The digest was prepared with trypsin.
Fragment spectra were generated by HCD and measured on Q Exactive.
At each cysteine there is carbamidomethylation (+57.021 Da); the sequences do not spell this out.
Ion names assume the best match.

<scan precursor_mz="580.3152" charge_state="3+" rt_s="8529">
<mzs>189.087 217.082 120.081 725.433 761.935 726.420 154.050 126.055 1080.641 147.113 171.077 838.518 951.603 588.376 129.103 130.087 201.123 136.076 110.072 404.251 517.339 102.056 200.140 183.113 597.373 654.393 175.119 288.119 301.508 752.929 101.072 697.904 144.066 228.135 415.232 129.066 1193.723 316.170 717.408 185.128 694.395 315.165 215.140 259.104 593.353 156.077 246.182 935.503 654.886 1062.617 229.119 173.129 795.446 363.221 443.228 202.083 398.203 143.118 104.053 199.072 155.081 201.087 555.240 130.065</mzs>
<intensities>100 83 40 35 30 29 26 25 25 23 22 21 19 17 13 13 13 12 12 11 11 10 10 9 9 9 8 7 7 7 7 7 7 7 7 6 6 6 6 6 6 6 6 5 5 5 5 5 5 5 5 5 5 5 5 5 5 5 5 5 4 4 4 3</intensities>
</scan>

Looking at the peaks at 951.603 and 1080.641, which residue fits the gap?
Difference 129.038, in line with glutamate (E) (residue mass 129.043).

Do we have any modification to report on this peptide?
None.

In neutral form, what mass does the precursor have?
First m/z − 1.00728, then × 3: 1737.924 Da.

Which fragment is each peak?
147.113 [y1 +K]; 246.182 [y2 +V]; 404.251 [y4 +GT]; 517.339 [y5 +L]; 588.376 [y6 +A]; 725.433 [y7 +H]; 363.221 [y7^2]; 838.518 [y8 +L]; 951.603 [y9 +L]; 1080.641 [y10 +E]; 1193.723 [y11 +L]; 597.373 [y11^2]; 654.393 [y12^2 +N]; 697.904 [y13^2 +S]; 726.420 [y14^2 +G]; 761.935 [y15^2 +A]; 217.082 [b2 +SE]; 288.119 [b3 +A]; 129.103 [y1-18]; 130.087 [y1-17]; 1062.617 [y10-18]; 717.408 [y14-18^2]; 752.929 [y15-18^2]; 199.072 [b2-18]; 189.087 [a2]; 101.072 [AG-28 internal]; 129.066 [AG internal]; 173.129 [TV-28 internal]; 183.113 [TV-18 internal]; 185.128 [AL internal]; 200.140 [NL-28 internal]; 201.087 [EA internal]; 201.123 [TV internal]; 202.083 [SN internal]; 228.135 [NL internal]; 259.104 [GSN internal]; 315.165 [SNL internal]; 102.056 [E immonium]; 110.072 [H immonium]

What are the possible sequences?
{"SEAGSNLELLHALGTVK": "confident"}

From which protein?
Hermansky-Pudlak syndrome 1 protein homolog (RCJMB04_25f7, Q5ZIL0, Gallus gallus), residues 465 to 481 (shared; other genes: 1).

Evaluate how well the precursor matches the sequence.
m/z (calc) = 580.3160; error = -1.3 ppm.

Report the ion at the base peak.
The annotation at m/z 189.087 is a2, which stands for the first 2 residues (SE), charge 1+, minus CO.

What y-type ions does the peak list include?
y1, y2, y4, y5, y6, y7, y8, y9, y10, y11, y12, y13, y14 and y15.